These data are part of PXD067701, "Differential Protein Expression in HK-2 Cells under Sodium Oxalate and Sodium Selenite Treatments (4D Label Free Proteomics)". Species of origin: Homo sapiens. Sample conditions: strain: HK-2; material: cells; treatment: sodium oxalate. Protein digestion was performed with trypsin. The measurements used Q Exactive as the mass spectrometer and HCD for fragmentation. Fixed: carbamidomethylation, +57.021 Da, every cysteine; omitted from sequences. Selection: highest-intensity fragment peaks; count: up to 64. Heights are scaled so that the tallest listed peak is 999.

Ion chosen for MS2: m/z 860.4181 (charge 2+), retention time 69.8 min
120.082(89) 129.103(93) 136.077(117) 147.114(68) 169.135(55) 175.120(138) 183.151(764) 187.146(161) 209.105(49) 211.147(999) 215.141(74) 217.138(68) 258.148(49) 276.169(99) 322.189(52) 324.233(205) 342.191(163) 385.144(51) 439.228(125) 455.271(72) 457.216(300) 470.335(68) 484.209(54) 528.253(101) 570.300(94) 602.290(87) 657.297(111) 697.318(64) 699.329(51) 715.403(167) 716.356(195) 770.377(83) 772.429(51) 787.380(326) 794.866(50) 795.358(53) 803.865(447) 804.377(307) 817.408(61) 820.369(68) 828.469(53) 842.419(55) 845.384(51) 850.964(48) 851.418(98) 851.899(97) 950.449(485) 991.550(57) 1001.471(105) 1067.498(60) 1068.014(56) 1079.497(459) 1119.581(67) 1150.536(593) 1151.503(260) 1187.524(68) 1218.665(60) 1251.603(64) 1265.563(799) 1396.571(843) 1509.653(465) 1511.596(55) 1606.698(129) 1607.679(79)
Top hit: IPLMDAEYANYYTR [almost certain]
Mods: none; Elemental formula: C78H114N18O24S; Precursor mass error: +14.1 ppm; Source protein: Splicing factor 3B subunit 1 (SF3B1, O75533); Residues: 754-767; Species: Homo sapiens; Residues whose order the peaks leave open: none
Annotated peaks: {"136.077": "immonium Y", "175.120": "y1", "183.151": "a2", "211.147": "b2", "276.169": "y2", "324.233": "b3", "439.228": "y3", "455.271": "b4", "457.216": "internal PLMD", "528.253": "internal PLMDA", "570.300": "b5", "602.290": "y4", "657.297": "internal PLMDAE", "716.356": "y5", "770.377": "b7", "787.380": "y6", "794.866": "y13-H2O^2", "795.358": "y13-NH3^2", "803.865": "y13^2", "851.418": "prec-H2O^2", "851.899": "prec-NH3^2", "950.449": "y7", "1079.497": "y8", "1150.536": "y9", "1265.563": "y10", "1396.571": "y11", "1509.653": "y12", "1606.698": "y13"}